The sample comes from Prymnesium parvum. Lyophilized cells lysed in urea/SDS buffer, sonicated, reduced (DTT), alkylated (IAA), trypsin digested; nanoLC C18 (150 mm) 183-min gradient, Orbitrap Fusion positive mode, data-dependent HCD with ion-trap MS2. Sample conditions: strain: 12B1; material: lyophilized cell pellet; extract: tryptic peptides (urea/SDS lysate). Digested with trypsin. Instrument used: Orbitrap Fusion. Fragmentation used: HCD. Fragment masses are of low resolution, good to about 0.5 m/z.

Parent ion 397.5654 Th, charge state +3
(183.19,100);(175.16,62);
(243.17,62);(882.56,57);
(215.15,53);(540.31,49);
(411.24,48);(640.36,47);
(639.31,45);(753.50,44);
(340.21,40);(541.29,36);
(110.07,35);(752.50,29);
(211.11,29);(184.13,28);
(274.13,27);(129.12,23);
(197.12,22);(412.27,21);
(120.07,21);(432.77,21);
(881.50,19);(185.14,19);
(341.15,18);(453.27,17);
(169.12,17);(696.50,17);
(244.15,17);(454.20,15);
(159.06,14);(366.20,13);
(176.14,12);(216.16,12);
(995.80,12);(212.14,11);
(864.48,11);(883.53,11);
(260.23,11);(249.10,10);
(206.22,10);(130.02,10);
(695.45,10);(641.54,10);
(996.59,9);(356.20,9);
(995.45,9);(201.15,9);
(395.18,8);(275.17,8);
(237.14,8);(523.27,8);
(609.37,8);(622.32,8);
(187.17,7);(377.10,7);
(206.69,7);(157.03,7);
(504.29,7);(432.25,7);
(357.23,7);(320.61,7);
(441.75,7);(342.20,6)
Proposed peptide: VPLELVEHVR
P(correct): 0.99
Alternatives: none in contention
Formula: C54H91N15O15
Share of listed intensity explained: 31%
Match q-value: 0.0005
Observed mass: 1189.674 Da
Order not shown by the fragments: V1-P2
Labelled peaks:
m/z 175.16: y1
m/z 274.13: y2
m/z 411.24: y3
m/z 206.22: y3++
m/z 540.31: y4
m/z 639.31: y5
m/z 320.61: y5++
m/z 752.50: y6
m/z 881.50: y7
m/z 197.12: b2
m/z 157.03: y1-H2O
m/z 523.27: y4-NH3
m/z 622.32: y5-NH3
m/z 864.48: y7-NH3
m/z 432.25: y7-H2O++
m/z 169.12: a2
m/z 110.07: imm H